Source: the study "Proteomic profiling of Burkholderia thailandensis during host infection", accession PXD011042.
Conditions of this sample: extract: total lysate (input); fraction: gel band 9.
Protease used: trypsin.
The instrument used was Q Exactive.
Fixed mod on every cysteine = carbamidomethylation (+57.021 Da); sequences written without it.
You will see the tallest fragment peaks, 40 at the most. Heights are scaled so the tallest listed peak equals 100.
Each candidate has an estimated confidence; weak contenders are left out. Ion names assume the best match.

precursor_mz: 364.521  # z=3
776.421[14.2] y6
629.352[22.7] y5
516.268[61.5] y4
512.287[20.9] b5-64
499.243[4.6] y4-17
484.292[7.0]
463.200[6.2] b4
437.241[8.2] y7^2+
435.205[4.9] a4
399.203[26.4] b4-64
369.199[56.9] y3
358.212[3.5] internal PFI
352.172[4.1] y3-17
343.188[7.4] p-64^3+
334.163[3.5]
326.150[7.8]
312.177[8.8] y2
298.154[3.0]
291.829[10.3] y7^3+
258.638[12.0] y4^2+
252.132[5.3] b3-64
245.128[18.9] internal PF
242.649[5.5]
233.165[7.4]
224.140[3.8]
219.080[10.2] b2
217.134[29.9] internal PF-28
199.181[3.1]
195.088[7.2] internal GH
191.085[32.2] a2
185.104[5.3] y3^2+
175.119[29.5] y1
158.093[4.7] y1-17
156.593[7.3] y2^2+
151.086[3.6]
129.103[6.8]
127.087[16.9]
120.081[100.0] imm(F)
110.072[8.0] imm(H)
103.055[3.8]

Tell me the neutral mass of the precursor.
1090.541 Da; that is (m/z − 1.00728) times 3.

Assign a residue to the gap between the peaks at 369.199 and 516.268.
The interval measures 147.069 and matches phenylalanine (F), residue mass 147.068.

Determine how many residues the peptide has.
9 residues in total.

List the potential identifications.
M(+15.99)APFIFGHR (confident)